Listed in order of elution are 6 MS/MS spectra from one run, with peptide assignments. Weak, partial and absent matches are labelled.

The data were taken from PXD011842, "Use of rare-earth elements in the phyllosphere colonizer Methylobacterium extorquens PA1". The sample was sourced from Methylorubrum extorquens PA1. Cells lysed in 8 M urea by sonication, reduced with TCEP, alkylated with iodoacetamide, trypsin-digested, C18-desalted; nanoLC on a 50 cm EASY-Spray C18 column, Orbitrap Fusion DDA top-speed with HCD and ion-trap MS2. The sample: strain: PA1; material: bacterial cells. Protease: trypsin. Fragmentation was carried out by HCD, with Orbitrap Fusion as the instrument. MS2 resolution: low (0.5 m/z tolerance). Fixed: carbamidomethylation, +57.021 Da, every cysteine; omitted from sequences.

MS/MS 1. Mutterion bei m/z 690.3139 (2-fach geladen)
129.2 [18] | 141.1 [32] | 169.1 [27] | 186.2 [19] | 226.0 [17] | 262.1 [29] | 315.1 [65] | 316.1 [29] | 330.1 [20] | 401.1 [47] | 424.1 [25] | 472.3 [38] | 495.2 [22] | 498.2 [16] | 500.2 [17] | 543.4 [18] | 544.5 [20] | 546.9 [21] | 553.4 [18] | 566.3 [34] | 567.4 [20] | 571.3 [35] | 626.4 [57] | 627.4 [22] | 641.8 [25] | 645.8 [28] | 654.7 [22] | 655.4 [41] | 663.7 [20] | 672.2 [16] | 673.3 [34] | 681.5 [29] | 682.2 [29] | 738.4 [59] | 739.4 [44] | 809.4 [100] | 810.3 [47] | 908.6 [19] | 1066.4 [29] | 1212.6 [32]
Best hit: APSTDVAGN(deam)GGHPQA (fairly confident)
Annotation:
  141.1 a2
  169.1 b2
  315.1 y3
  472.3 b5
  543.4 a6
  553.4 b6-H2O
  566.3 y6
  571.3 b6
  645.8 b14^2+ or y14-H2O^2+
  681.5 p-H2O^2+
  738.4 y8
  809.4 y9
  810.3 y9 isotope
  908.6 y10

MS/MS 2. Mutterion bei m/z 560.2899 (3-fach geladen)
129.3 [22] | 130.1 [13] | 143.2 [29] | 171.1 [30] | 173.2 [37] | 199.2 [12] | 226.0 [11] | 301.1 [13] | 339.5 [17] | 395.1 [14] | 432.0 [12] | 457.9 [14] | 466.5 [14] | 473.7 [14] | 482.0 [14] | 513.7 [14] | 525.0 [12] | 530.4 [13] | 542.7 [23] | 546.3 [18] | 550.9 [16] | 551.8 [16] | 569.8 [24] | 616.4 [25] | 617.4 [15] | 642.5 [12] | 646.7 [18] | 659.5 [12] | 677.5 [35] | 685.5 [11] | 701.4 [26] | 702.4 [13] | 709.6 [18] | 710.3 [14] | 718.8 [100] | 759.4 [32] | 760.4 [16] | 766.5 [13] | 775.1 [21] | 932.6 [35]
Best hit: (carb)-SIGSTGGRQDPGKTFK (fairly confident)
Annotation:
  301.1 b3
  339.5 y6^2+
  395.1 y3
  546.3 b6
  646.7 y12^2+
  659.5 y6-H2O
  677.5 y6
  709.6 y14-H2O^2+
  718.8 y14^2+
  759.4 b8
  760.4 b8 isotope
  775.1 y15^2+

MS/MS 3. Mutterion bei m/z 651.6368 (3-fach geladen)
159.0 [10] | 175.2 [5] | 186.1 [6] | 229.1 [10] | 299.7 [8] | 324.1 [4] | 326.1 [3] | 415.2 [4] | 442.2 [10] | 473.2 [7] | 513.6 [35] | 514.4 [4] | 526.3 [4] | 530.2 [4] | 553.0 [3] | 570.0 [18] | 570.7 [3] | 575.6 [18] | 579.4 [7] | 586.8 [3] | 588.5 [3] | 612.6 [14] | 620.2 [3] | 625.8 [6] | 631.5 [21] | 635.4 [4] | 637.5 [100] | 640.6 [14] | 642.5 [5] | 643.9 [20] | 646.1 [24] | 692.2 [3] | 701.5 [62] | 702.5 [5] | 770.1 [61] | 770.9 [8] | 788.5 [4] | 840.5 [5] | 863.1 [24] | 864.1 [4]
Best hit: (carb)-GQWHDETAQGSDRPVAR (leaning)
Annotation:
  159.0 imm W
  175.2 y1
  229.1 b2
  299.7 y5^2+
  415.2 b3
  442.2 y4
  513.6 y14^3+
  575.6 y15^3+
  579.4 y11^2+
  643.9 y12^2+
  701.5 y13^2+
  770.1 y14^2+
  863.1 y15^2+

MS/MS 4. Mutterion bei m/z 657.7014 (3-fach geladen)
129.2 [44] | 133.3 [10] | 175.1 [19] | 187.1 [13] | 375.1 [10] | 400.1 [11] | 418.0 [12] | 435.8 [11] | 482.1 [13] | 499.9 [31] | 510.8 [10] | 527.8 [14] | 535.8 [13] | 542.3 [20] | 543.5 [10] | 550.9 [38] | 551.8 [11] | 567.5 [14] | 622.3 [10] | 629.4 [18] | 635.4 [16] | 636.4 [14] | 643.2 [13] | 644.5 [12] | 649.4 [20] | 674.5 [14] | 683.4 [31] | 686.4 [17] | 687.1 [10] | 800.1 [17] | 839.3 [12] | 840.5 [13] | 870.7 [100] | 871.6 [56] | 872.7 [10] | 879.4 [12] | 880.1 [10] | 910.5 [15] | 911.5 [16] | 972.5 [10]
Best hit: SRKPVDGMTKPVTVLGER as its M+1 isotope (fairly confident)
Annotation:
  175.1 y1
  400.1 b11^3+
  435.8 y8^2+
  499.9 y9^2+ or b14^3+
  644.5 y12^2+
  674.5 y6
  683.4 b6
  800.1 y15^2+
  870.7 y8
  972.5 b9

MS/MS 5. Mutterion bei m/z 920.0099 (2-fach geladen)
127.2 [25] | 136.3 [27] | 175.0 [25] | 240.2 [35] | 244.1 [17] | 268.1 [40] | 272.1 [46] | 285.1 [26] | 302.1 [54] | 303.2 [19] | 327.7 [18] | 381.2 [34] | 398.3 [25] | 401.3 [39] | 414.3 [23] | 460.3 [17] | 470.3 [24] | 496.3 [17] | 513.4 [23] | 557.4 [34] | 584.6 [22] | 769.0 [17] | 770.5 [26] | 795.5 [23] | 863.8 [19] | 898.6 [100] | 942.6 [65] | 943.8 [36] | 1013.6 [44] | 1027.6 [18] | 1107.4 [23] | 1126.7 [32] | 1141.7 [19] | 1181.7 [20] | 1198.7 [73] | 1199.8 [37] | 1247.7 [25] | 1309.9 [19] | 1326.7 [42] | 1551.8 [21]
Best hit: (carb)-KLLDQGQAGDNVGVLLR (leaning) or K(carb)LLDQGQAGDNVGVLLR (doubtful)
Annotation under the best match:
  175.0 y1
  268.1 b2-NH3
  285.1 b2
  381.2 b3-NH3
  398.3 b3
  401.3 y3
  496.3 b4-NH3
  513.4 b4
  557.4 y5
  769.0 y15-H2O^2+
  770.5 y7
  942.6 y9
  1013.6 y10
  1141.7 y11
  1181.7 y12-NH3
  1198.7 y12
  1199.8 y12 isotope
  1326.7 y13
  1551.8 b15

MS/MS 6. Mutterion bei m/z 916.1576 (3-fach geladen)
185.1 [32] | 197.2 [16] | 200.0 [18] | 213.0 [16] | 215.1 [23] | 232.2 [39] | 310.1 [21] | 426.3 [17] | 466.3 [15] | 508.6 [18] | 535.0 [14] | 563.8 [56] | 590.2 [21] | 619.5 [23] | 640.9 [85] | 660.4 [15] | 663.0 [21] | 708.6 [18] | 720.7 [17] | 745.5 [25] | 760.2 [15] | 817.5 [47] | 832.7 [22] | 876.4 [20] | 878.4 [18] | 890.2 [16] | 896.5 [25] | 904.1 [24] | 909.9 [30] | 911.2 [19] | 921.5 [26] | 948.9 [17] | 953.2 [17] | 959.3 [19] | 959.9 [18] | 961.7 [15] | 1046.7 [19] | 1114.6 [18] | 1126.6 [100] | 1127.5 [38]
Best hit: VIIDQNGGVAGANAAGVLPVLPLMEN(deam)GR (fairly confident)
Annotation:
  185.1 a2
  213.0 b2
  215.1 y2-NH3
  232.2 y2
  563.8 y10^2+
  640.9 b14^2+
  745.5 b17-H2O^2+
  817.5 y7
  878.4 b9-H2O
  896.5 b9
  1126.6 y10
  1127.5 y10 isotope